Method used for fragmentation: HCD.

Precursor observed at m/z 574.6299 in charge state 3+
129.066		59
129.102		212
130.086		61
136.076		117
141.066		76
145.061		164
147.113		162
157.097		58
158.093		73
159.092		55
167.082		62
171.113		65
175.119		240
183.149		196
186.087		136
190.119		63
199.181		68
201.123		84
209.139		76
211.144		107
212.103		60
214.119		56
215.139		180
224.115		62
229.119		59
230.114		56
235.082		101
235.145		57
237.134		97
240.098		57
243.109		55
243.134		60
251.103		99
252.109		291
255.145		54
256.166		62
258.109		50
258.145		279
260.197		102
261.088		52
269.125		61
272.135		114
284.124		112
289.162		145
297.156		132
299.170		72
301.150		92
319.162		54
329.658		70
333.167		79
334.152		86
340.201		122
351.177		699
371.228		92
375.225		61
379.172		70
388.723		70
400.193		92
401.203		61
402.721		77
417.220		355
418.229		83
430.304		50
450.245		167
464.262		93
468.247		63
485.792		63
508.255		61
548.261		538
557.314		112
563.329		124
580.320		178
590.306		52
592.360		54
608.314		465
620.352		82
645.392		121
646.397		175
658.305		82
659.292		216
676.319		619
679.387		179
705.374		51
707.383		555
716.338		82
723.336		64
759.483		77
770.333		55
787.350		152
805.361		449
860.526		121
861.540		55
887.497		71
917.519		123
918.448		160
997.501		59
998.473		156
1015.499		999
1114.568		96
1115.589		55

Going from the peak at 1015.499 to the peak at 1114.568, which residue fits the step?
The distance between the peaks is 99.069, which fits the residue mass of valine (V), 99.068.

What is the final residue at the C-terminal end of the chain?
Arginine, symbol R.

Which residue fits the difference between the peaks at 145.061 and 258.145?
For a gap of 113.084, the match is leucine or isoleucine (L/I), with residue mass 113.084.

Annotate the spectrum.
175.119: y1 +R | 289.162: y2 +N | 417.220: y3 +Q | 548.261: y4 +M | 676.319: y5 +Q | 805.361: y6 +E | 918.448: y7 +L | 1015.499: y8 +P | 508.255: y8++ | 1114.568: y9 +V | 145.061: b2 +SG | 258.145: b3 +L | 608.314: b6 +VNH | 707.383: b7 +V | 402.721: b8++ +P | 917.519: b9 +L | 158.093: y1-NH3 | 272.135: y2-NH3 | 400.193: y3-NH3 | 659.292: y5-NH3 | 787.350: y6-H2O | 998.473: y8-NH3 | 590.306: b6-H2O | 580.320: a6 | 679.387: a7 | 171.113: internal GL | 183.149: internal PL-CO | 209.139: internal HV-CO | 211.144: internal PL | 214.119: internal VN | 215.139: internal LE-CO | 224.115: internal NH-CO | 230.114: internal EQ-CO | 237.134: internal HV | 240.098: internal EQ-H2O | 243.109: internal QN | 243.134: internal LE | 252.109: internal NH | 258.109: internal EQ | 351.177: internal VNH | 450.245: internal VNHV | 464.262: internal LVNH | 468.247: internal PLEQ

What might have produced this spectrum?
1) SGLVNHVPLEQMQNR [0.99]

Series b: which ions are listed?
b2, b3, b6, b7, b8 and b9.

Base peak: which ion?
m/z 1015.499 = y8; the last 8 residues (PLEQMQNR), charge 1+.

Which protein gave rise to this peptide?
Aminoacyl tRNA synthase complex-interacting multifunctional protein 1 (AIMP1, Q12904), residues 191 to 205.

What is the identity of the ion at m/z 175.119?
For m/z 175.119, the assignment is y1: the last residue (R), charge 1+.